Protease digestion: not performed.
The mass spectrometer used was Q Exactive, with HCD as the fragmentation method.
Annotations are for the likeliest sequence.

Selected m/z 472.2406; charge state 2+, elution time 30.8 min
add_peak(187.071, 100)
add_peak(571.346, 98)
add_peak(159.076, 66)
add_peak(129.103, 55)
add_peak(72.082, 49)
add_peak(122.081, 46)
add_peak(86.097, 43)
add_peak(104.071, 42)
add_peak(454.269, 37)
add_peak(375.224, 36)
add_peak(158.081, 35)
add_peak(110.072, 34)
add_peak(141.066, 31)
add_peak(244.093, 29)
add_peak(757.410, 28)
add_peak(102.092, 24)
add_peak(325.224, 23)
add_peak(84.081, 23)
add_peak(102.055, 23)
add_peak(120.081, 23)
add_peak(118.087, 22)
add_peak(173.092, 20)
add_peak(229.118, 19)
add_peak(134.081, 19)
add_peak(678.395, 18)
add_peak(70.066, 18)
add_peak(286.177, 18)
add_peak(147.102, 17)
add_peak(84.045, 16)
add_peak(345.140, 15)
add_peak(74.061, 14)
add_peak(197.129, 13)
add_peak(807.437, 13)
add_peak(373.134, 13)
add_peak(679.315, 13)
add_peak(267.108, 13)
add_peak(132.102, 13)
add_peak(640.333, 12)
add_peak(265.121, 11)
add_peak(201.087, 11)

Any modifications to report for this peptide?
Negative.

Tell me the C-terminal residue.
Valine, i.e. V.

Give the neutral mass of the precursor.
Neutral mass = 2 × (m/z − 1.00728) = 942.467 Da.

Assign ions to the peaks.
y1 +V: 118.087
y3 +KE: 375.224
y5 +PV: 571.346
y5^2+: 286.177
y7 +GE: 757.410
b2 +GE: 187.071
b3 +G: 244.093
b4 +E: 373.134
y2-18: 229.118
a2: 159.076
a4: 345.140
int PV: 197.129
int PVK: 325.224
int EPVK: 454.269
P immonium: 70.066
V immonium: 72.082
E-18 immonium: 84.045
K-17 immonium: 84.081
E immonium: 102.055

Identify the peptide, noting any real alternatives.
GEGEPVKEV (prob. 99%)